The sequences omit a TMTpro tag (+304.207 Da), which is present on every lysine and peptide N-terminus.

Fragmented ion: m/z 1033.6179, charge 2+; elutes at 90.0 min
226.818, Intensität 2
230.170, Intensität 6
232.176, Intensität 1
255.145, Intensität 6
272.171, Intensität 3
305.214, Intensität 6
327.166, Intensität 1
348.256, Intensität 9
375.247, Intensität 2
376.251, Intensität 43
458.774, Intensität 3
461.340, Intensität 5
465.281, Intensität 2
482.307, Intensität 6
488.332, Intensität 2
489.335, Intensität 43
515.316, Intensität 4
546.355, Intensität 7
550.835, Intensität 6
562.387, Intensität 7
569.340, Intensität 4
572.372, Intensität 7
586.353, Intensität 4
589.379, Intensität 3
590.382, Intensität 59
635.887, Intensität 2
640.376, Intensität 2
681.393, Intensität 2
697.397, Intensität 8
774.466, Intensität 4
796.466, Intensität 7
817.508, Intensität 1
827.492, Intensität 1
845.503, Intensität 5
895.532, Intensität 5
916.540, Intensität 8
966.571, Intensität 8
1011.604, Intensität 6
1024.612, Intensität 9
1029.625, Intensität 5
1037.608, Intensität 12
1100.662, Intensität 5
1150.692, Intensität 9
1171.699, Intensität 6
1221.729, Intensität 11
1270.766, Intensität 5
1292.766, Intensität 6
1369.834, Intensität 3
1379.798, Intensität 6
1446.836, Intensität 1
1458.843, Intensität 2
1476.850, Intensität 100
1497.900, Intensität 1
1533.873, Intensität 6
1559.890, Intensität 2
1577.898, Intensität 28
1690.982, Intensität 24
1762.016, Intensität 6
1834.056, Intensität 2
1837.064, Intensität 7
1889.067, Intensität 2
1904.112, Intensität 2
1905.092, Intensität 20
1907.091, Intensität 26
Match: ALTPSAALAAVVGASPLPR (prob. 99%)
Mods: only the fixed ones
Molecular formula: C87[13C]7H161N23[15N]2O26
Calculated monoisotopic mass: 2065.2220 Da
Precursor error: -0.4 ppm
Cleavages seen: 16 of 18
Source protein: DM2 domain-containing protein (Bd1337, Q6MNC2)
Position in protein: 67-85
Order not fixed by the main ion series: P16-L17, P18-R19
Fragment matches:
ion	m/z
y2	272.17
y4	482.31
y5	569.34
y6	640.38
y7	697.40
y8	796.47
y9	895.53
y10	966.57
y11	1037.61
y12	1150.69
y13	1221.73
y14	1292.77
y15	1379.80
y16	1476.85
y17	1577.90
y18	1690.98
b1	376.25
b2	489.34
b3	590.38
b5	774.47
b6	845.50
b7	916.54
b8	1029.63
b9	1100.66
b10	1171.70
b11	1270.77
b12	1369.83
b14	1497.90
y2-NH3	255.15
y4-NH3	465.28
y15-H2O++	681.39
y16-H2O	1458.84
y17-H2O	1559.89
b3-H2O	572.37
b6-H2O	827.49
a1	348.26
a2	461.34
a3	562.39
a6	817.51
precursor-H2O++	1024.61
int PSAA	327.17
tag ion	305.21

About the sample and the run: In terms of species, the sample is from Bdellovibrio bacteriovorus HD100. Recorded for this sample: strain: HD100 and K-12 MG1655; material: cell pellet; genotype: wild type; medium: Ca/HEPES buffer. The peptides come from proteins digested with trypsin. The spectra were recorded on Orbitrap Fusion Lumos.